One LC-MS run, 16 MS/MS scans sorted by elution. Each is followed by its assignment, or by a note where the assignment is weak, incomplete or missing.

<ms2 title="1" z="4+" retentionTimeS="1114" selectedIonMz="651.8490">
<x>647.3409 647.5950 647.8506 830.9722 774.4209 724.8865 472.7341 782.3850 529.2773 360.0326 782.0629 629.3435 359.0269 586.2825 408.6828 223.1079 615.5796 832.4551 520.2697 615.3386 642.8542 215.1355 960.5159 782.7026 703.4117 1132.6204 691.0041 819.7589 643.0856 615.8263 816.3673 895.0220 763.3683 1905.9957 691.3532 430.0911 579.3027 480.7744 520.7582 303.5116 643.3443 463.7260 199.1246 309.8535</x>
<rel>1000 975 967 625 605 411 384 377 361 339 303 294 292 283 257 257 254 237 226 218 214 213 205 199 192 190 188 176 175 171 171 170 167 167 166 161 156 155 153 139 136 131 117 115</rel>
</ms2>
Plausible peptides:
1. REYHTEKLVTSKGDKELRTGKE	90%
Molecular formula: C111H186N34O38
Precursor error: +0.1 ppm
Backbone bonds with an ion: 9 of 21
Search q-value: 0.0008
Protein match: Fibrinogen alpha chain (FGA, P02671)
Precursor neutral mass: 2603.367 Da
Ion assignments: p-H2O 4+ = 647.3409, p-NH3 4+ = 647.5950, p-NH3 4+ isotope = 647.8506, y15 2+ = 830.9722, y14 2+ = 774.4209, y13 2+ = 724.8865, b7 2+ = 472.7341, b8 2+ = 529.2773, b10 2+ = 629.3435, b4 = 586.2825, b6 2+ = 408.6828, y7 = 832.4551, b8-H2O 2+ = 520.2697, y6 = 703.4117, b6 = 816.3673, y16 2+ = 895.0220, y8 2+ = 480.7744, b8-NH3 2+ = 520.7582, b7-H2O 2+ = 463.7260

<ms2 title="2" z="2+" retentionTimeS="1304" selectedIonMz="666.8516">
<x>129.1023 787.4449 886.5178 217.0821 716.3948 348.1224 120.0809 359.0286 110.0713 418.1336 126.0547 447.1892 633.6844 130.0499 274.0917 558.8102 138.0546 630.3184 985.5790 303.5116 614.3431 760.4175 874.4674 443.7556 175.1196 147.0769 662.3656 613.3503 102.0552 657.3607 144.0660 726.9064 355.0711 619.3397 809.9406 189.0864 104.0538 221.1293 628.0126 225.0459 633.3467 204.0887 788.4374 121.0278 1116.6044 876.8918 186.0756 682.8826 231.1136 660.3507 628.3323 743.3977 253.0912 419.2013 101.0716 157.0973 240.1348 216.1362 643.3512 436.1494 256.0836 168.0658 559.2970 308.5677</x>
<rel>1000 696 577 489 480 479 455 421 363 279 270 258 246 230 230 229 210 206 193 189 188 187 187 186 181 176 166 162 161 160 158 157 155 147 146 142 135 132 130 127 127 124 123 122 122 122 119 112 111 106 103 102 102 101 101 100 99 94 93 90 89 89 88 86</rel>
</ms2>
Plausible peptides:
1. SEMVVAGKLQDR	99%
Molecular formula: C55H97N17O19S
Precursor error: +1.4 ppm
Backbone bonds with an ion: 6 of 11
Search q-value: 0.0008
Protein match: Inter-alpha-trypsin inhibitor heavy chain H4 (ITIH4, Q14624)
Precursor neutral mass: 1331.689 Da
Ion assignments: y7 = 787.4449, y8 = 886.5178, b2 = 217.0821, y6 = 716.3948, b3 = 348.1224, b4 = 447.1892, y10 2+ = 558.8102, y9 = 985.5790, y8 2+ = 443.7556, y1 = 175.1196, immonium E = 102.0552, a2 = 189.0864, immonium M = 104.0538, y10 = 1116.6044, immonium Q = 101.0716

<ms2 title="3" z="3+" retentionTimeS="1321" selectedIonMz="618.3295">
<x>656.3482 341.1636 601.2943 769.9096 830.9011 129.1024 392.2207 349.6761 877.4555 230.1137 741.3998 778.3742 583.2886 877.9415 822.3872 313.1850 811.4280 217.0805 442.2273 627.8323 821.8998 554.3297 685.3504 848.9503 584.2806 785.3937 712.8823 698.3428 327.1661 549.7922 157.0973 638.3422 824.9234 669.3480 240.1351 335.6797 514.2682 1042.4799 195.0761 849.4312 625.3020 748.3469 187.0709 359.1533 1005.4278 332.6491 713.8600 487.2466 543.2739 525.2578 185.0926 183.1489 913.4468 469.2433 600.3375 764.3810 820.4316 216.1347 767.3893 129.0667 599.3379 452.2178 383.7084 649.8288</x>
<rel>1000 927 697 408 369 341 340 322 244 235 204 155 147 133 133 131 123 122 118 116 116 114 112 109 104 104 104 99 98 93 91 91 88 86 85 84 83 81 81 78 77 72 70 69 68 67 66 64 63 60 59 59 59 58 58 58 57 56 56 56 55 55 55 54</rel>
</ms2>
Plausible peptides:
1. VGGTGGIGGVGGTGGVGNRAPR	90%
Molecular formula: C75H129N29O26
Precursor error: +0.2 ppm
Backbone bonds with an ion: 9 of 21
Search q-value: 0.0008
Protein match: Multimerin-1 (MMRN1, Q13201)
Precursor neutral mass: 1851.967 Da
Ion assignments: b9 = 656.3482, y18 2+ = 769.9096, a2 = 129.1024, y21 2+ = 877.4555, y17 2+ = 741.3998, y19-H2O 2+ = 811.4280, y14 2+ = 627.8323, y20 2+ = 848.9503, y16 2+ = 712.8823, y12 2+ = 549.7922, b2 = 157.0973, y19 2+ = 820.4316, y13 2+ = 599.3379

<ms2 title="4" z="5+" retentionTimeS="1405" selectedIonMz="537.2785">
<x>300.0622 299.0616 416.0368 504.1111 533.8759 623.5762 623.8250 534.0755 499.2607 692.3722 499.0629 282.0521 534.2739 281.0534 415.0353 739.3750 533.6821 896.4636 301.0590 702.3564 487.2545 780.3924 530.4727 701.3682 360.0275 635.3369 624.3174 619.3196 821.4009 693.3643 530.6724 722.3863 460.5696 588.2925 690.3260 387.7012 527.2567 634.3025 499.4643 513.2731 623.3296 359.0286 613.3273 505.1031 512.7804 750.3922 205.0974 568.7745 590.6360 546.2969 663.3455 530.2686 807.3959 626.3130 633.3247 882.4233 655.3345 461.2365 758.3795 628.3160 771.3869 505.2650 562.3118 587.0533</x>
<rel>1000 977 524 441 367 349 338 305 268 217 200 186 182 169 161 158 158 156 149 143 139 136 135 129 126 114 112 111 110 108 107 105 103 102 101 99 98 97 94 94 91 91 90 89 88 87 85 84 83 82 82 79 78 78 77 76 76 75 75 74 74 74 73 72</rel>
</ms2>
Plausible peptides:
1. QGKTEKHESQKDYVKGFGGKFGVQ	90%
Molecular formula: C119H184N34O37
Precursor error: -0.0 ppm
Backbone bonds with an ion: 6 of 23
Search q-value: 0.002
Protein match: Src substrate cortactin (CTTN, Q14247)
Precursor neutral mass: 2681.356 Da
Ion assignments: p-NH3 5+ = 533.8759, p-NH3 5+ isotope = 534.0755, y7 = 692.3722, p-NH3 5+ 2nd isotope = 534.2739, p-H2O 5+ = 533.6821, y9 = 896.4636, b19 3+ = 702.3564, y13 2+ = 701.3682, y12-NH3 2+ = 635.3369, b14-NH3 2+ = 821.4009, b12-NH3 2+ = 690.3260, y10 2+ = 512.7804, b10-NH3 2+ = 568.7745, b6-NH3 = 655.3345, y11 2+ = 562.3118

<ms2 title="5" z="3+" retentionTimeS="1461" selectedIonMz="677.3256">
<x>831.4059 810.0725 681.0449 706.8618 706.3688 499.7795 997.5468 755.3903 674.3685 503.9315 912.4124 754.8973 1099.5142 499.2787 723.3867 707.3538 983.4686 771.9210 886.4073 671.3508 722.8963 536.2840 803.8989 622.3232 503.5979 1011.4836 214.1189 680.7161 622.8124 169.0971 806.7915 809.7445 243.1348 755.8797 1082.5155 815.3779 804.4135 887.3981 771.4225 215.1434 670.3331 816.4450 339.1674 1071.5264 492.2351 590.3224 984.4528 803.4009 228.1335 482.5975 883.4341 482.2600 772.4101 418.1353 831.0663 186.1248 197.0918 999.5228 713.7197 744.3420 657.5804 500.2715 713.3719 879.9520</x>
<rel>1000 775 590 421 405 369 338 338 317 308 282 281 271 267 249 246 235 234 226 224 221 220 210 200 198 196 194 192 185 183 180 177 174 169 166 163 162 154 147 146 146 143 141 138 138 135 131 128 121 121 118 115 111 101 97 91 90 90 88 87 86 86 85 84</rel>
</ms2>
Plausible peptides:
1. AGVEMAGQAPSQEDRAQVVS	60%
2. other	40%
Precursor neutral mass: 2028.955 Da
Ion assignments: b10 = 912.4124, b9 = 815.3779, b4-H2O = 339.1674, b3 = 228.1335, b8 = 744.3420

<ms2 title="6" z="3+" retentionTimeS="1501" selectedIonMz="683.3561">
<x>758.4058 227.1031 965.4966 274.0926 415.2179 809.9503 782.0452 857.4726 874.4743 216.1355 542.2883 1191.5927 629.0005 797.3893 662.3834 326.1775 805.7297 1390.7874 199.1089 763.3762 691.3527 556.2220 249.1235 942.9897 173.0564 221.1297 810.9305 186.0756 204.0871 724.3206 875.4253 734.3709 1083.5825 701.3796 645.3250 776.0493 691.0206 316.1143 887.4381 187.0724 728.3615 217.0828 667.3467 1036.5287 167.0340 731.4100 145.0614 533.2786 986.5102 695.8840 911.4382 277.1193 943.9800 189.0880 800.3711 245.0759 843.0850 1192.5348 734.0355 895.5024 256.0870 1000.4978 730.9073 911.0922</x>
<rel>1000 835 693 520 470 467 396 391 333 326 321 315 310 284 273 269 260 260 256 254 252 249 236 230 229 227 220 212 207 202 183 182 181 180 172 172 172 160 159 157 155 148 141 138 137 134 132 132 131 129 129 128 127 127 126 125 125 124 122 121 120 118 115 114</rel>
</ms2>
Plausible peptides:
1. LKPEEEAPAPEVGASKPEGI	90%
Molecular formula: C90H146N22O32
Precursor error: -0.4 ppm
Backbone bonds with an ion: 6 of 19
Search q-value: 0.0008
Protein match: Vitronectin (VTN, P04004)
Precursor neutral mass: 2047.046 Da
Ion assignments: y8 = 758.4058, b9 = 965.4966, y4 = 415.2179, y9 = 857.4726, y11 2+ = 542.2883, b11 = 1191.5927, int. PEEEA = 556.2220, y11 = 1083.5825, y7 = 701.3796, y11-H2O 2+ = 533.2786, y10 = 986.5102

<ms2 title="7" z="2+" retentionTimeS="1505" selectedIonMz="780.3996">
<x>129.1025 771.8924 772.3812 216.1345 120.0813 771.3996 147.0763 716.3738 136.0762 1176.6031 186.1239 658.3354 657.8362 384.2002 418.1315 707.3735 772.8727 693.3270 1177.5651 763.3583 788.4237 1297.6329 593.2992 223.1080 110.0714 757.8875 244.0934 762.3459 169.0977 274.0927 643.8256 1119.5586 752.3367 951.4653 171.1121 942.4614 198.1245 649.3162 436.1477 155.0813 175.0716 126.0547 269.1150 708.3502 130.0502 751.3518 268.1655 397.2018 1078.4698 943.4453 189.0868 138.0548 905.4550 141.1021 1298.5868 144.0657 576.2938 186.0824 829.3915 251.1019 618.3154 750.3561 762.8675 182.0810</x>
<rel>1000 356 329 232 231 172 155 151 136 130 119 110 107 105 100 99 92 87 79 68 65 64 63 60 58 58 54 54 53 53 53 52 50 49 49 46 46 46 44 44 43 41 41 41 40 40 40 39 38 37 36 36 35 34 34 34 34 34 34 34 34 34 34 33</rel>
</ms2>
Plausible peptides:
1. (ac)-ANRGPAYGLSREVQ	99%
Molecular formula: C66H106N22O22
Precursor error: -0.4 ppm
Backbone bonds with an ion: 8 of 13
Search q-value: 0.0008
Protein match: Transgelin-2 (TAGLN2, P37802)
Precursor neutral mass: 1558.785 Da
Ion assignments: p-NH3 2+ = 771.8924, b7 = 772.3812, p-H2O 2+ = 771.3996, y1 = 147.0763, immonium Y = 136.0762, y11 = 1176.6031, y12-NH3 2+ = 658.3354, b12 2+ = 657.8362, b3 = 384.2002, b13 2+ = 707.3735, y7 = 788.4237, b12-NH3 = 1297.6329, b11 2+ = 593.2992, y10 = 1119.5586, b9 = 942.4614, b12-NH3 2+ = 649.3162, y1-NH3 = 130.0502, b8 = 829.3915, y5 = 618.3154

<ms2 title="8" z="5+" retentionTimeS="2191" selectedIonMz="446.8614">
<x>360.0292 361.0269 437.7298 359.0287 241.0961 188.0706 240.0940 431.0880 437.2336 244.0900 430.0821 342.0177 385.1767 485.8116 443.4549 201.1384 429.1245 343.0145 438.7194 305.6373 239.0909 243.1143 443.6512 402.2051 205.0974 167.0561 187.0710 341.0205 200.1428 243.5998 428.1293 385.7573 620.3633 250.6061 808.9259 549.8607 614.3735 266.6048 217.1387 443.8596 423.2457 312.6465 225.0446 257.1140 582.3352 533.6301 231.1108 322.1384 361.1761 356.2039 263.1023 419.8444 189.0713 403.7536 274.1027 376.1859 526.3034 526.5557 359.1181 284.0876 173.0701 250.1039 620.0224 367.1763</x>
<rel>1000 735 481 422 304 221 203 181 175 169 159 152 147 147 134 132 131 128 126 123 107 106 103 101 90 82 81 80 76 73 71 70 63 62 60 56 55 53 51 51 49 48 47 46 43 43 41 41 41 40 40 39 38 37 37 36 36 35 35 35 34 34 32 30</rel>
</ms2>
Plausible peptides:
1. KMILKEEMEKSLPIRRKT	90%
Molecular formula: C97H176N28O27S2
Precursor error: +0.2 ppm
Backbone bonds with an ion: 6 of 17
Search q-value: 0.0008
Protein match: Dematin (DMTN, Q08495)
Precursor neutral mass: 2229.271 Da
Ion assignments: y8 2+ = 485.8116, p-NH3 5+ = 443.4549, b2-NH3 = 243.1143, p-NH3 5+ isotope = 443.6512, y6 2+ = 385.7573, y9 2+ = 549.8607, y10 2+ = 614.3735, y14 3+ = 582.3352, b3-NH3 = 356.2039, y15 3+ = 620.0224

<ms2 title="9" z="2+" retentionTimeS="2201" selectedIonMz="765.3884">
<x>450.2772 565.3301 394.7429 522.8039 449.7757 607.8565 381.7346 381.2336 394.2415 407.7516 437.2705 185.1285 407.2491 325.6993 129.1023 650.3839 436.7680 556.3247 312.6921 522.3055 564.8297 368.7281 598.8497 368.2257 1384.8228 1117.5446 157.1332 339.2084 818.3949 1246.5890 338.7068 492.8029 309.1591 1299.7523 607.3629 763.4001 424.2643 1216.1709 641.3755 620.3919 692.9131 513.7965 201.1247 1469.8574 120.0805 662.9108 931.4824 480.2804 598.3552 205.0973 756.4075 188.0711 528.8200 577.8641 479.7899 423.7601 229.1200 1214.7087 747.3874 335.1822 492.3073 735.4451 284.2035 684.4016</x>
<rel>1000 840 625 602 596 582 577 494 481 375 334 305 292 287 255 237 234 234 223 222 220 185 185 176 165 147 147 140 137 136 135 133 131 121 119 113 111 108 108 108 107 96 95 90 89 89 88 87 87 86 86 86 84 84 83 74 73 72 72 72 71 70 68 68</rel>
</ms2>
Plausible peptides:
1. ALVEGEIAEEAAEKA	90%
Molecular formula: C65H108N16O26
Precursor error: +0.1 ppm
Backbone bonds with an ion: 5 of 14
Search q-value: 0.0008
Protein match: Caveolae-associated protein 2 (CAVIN2, O95810)
Precursor neutral mass: 1528.762 Da
Ion assignments: b2 = 185.1285, y11 = 1117.5446, a2 = 157.1332, y8 = 818.3949, y12 = 1246.5890, y2-NH3 = 201.1247, y9 = 931.4824

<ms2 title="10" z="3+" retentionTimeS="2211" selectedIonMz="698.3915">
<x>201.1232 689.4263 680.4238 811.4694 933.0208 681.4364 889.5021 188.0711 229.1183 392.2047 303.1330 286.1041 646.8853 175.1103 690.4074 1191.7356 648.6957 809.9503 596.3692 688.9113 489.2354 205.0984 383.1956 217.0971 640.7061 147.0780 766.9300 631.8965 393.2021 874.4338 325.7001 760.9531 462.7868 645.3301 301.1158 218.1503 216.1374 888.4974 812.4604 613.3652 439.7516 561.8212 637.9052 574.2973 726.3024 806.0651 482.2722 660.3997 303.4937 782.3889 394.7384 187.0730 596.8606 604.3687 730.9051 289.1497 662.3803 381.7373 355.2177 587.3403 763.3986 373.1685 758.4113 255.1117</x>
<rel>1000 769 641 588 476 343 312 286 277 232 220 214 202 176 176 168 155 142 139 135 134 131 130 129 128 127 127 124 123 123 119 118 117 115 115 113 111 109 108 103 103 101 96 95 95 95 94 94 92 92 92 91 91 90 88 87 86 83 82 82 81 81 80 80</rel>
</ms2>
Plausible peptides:
1. DLSGVTEEAPLKLSKAVHKA	90%
Molecular formula: C92H157N25O30
Precursor error: -0.1 ppm
Backbone bonds with an ion: 8 of 19
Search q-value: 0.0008
Protein match: Alpha-1-antitrypsin (SERPINA1, P01009)
Precursor neutral mass: 2092.153 Da
Ion assignments: a2 = 201.1232, y15 2+ = 811.4694, y18 2+ = 933.0208, y17 2+ = 889.5021, b2 = 229.1183, y11 = 1191.7356, y11 2+ = 596.3692, y12 2+ = 631.8965, y14 2+ = 760.9531, y2 = 218.1503, b4 = 373.1685

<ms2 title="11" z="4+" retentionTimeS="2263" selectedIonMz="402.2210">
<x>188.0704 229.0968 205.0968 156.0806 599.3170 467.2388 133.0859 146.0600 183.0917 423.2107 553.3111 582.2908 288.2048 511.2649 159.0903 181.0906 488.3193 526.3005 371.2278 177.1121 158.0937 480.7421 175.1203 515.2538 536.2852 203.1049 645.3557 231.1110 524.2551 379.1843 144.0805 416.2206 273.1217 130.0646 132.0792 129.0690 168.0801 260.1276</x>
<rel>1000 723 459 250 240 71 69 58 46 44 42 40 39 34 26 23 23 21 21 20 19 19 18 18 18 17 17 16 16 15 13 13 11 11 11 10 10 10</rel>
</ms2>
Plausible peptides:
1. THRIHWESASLLR	90%
Molecular formula: C71H112N24O19
Precursor error: +0.8 ppm
Backbone bonds with an ion: 7 of 12
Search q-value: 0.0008
Protein match: Complement C3 (C3, P01024)
Precursor neutral mass: 1604.855 Da
Ion assignments: y2 = 288.2048, immonium W = 159.0903, y4 = 488.3193, y1-NH3 = 158.0937, b7 2+ = 480.7421, y1 = 175.1203, b8-H2O 2+ = 515.2538, b5 = 645.3557, b8 2+ = 524.2551, b6 2+ = 416.2206

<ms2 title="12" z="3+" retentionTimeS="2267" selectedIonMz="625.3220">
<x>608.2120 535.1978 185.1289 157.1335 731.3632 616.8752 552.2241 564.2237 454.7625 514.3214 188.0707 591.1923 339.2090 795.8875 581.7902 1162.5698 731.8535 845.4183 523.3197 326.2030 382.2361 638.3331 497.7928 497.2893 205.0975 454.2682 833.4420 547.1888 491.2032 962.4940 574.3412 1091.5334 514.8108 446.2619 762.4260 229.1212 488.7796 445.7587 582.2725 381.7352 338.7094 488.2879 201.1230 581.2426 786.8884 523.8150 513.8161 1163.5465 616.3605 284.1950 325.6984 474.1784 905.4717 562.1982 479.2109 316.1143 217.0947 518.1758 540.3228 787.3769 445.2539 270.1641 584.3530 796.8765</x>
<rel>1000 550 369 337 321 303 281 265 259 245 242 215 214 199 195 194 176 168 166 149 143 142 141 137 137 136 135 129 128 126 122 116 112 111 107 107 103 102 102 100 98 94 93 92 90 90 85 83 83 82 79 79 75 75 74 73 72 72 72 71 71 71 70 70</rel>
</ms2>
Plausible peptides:
1. ALVEGEIAEEAAEKATSR	90%
Molecular formula: C78H132N22O31
Precursor error: +0.7 ppm
Backbone bonds with an ion: 8 of 17
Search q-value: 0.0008
Protein match: Caveolae-associated protein 2 (CAVIN2, O95810)
Precursor neutral mass: 1872.944 Da
Ion assignments: b2 = 185.1289, a2 = 157.1335, y14 2+ = 731.3632, y15 2+ = 795.8875, y11 2+ = 581.7902, y11 = 1162.5698, y16 2+ = 845.4183, y12 2+ = 638.3331, y8 = 833.4420, y9 = 962.4940, y10 = 1091.5334, y15-H2O 2+ = 786.8884, b3 = 284.1950, int. EGE = 316.1143, y15-NH3 2+ = 787.3769

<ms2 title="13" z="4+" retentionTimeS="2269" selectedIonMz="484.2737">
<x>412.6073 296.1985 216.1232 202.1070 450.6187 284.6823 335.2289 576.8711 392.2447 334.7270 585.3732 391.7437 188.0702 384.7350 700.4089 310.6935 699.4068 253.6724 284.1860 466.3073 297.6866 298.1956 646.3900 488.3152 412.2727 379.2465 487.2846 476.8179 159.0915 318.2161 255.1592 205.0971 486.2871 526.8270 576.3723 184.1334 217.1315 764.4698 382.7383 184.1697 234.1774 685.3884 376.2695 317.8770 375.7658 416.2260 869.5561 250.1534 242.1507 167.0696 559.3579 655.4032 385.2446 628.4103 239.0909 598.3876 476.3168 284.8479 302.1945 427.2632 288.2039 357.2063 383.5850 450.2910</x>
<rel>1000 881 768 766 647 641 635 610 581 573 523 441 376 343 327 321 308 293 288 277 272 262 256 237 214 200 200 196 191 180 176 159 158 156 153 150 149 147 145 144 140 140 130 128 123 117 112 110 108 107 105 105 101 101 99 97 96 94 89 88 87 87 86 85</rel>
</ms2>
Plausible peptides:
1. SKITHRIHWESASLLR	90%
Molecular formula: C86H140N28O23
Precursor error: +0.6 ppm
Backbone bonds with an ion: 5 of 15
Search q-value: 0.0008
Protein match: Complement C3 (C3, P01024)
Precursor neutral mass: 1933.066 Da
Ion assignments: y6 = 646.3900, y4 = 488.3152, b8 2+ = 487.2846, immonium W = 159.0915, y5 = 559.3579, y2 = 288.2039

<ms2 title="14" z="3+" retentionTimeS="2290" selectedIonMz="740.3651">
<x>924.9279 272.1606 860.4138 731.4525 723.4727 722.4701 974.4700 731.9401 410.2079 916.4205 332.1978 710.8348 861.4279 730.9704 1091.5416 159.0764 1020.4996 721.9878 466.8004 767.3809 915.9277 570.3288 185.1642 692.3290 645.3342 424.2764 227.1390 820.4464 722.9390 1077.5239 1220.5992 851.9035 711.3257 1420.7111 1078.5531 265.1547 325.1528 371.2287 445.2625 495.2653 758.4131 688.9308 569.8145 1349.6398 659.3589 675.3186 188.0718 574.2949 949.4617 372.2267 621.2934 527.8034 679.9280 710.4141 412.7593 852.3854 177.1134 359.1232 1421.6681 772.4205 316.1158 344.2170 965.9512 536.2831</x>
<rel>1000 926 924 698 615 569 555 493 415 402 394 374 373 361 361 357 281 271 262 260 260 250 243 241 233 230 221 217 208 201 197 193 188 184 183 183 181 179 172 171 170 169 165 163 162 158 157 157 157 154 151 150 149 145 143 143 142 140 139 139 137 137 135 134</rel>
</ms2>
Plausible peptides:
1. SALVEGEIAEEAAEKATSRGSN	99%
Molecular formula: C90H151N27O38
Precursor error: +1.0 ppm
Backbone bonds with an ion: 13 of 21
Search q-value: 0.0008
Protein match: Caveolae-associated protein 2 (CAVIN2, O95810)
Precursor neutral mass: 2218.073 Da
Ion assignments: y18 2+ = 924.9279, b3 = 272.1606, y17 2+ = 860.4138, y19 2+ = 974.4700, y18-NH3 2+ = 916.4205, y14 2+ = 710.8348, y11 = 1091.5416, b2 = 159.0764, y10 = 1020.4996, y15 2+ = 767.3809, y18-H2O 2+ = 915.9277, y7 = 692.3290, y12 = 1220.5992, y17-NH3 2+ = 851.9035, b4 = 371.2287, y13 = 1349.6398, y13 2+ = 675.3186, y9 = 949.4617, y6 = 621.2934, int. EGE = 316.1158, y19-NH3 2+ = 965.9512

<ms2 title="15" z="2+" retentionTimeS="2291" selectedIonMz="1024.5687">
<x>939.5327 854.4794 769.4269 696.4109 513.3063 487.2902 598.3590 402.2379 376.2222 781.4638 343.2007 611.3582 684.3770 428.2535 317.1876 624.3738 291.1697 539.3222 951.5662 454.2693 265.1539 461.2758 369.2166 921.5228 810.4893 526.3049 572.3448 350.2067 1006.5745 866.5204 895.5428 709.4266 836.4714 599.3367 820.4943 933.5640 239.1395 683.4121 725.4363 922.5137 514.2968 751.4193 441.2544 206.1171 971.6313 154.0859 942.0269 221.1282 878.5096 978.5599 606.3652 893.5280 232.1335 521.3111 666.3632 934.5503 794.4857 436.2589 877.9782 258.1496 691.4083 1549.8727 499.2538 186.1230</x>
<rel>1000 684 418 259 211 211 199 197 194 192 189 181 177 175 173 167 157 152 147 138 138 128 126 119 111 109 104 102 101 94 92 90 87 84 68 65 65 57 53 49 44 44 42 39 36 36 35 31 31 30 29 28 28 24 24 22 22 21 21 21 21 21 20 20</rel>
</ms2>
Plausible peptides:
1. (ac)-AEGKAGGAAGLFAKQVQKKF	60%
2. other	40%
Precursor neutral mass: 2047.123 Da
Ion assignments: b19 2+ = 942.0269, b18 2+ = 877.9782, y15 = 1549.8727, b5 = 499.2538

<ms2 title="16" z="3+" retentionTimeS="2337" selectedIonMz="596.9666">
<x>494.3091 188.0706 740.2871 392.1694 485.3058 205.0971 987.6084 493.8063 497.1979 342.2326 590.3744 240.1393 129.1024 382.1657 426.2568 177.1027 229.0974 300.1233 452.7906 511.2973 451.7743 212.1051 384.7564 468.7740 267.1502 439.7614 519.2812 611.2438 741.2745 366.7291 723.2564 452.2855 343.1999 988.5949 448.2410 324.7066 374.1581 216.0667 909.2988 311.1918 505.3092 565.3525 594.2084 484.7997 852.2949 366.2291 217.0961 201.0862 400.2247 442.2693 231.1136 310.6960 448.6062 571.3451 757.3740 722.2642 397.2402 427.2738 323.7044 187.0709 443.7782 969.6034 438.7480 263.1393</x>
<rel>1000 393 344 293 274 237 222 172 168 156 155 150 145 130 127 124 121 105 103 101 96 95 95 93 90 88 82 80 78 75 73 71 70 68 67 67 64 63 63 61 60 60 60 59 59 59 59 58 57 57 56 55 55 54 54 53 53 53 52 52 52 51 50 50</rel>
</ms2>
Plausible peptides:
1. ASALVEGEIAEEAAEKAT	90%
Molecular formula: C75H125N19O31
Precursor error: -0.5 ppm
Backbone bonds with an ion: 5 of 17
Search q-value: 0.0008
Protein match: Caveolae-associated protein 2 (CAVIN2, O95810)
Precursor neutral mass: 1787.878 Da
Ion assignments: b3-H2O = 212.1051, y5 = 519.2812, b4 = 343.1999, y4 = 448.2410, b5 = 442.2693, b8 = 757.3740

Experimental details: This one is from Homo sapiens. Healthy donors gave serum before a meal and 3, 5, 7 and 9 h after a meal to follow how microbiota-derived (non-human) peptides in the bloodstream change over time after food intake. Serum peptidomes were searched against a combined human and human-microbiota protein database. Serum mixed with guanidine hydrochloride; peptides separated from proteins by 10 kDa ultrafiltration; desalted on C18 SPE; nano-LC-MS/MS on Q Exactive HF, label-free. Sample details: material: blood serum; clinical group: healthy; extract: endogenous peptides (below 10 kDa ultrafiltrate, C18 desalted). Sample preparation did not include digestion with a protease. Run on Q Exactive HF.